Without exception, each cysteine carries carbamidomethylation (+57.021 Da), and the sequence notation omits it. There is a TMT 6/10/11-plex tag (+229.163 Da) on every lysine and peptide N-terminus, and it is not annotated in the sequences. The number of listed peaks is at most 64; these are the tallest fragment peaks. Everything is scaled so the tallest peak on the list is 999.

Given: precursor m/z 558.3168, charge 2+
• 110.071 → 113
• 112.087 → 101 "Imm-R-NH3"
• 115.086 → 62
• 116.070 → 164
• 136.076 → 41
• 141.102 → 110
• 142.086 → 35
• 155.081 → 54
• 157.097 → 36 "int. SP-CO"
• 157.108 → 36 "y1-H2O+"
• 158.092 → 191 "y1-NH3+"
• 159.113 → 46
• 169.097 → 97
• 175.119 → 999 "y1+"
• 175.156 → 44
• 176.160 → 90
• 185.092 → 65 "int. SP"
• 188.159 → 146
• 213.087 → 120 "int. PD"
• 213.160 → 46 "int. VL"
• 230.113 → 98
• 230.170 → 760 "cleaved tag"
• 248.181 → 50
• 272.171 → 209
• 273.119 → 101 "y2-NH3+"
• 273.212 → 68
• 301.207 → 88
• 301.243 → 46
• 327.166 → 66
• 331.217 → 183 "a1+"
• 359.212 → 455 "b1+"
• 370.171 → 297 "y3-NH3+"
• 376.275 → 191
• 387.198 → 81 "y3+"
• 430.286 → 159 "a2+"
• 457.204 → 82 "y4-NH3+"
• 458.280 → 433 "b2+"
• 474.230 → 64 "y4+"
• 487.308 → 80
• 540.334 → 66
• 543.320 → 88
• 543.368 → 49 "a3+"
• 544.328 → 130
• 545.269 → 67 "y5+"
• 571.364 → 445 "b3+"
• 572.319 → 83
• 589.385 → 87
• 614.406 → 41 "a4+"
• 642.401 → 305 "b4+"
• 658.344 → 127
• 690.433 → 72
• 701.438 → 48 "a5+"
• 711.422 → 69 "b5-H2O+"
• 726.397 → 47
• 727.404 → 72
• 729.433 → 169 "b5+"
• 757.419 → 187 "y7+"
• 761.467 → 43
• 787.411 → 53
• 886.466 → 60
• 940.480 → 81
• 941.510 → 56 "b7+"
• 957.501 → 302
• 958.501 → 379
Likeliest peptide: EVLASPDR
Confidence: 99%
Modified residues: only the fixed ones
Molecular formula: C45[13C]4H83N12[15N]O16
Mass error: +0.5 ppm
Share of listed intensity explained: 61%
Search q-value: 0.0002
Protein: 182 kDa tankyrase-1-binding protein (TNKS1BP1, Q9C0C2)
Taxon: Homo sapiens

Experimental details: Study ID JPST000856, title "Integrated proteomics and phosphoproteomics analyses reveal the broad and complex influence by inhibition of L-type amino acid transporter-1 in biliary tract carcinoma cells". The material is from Homo sapiens. Digestion protease: trypsin. What were the spectra measured on? Q Exactive.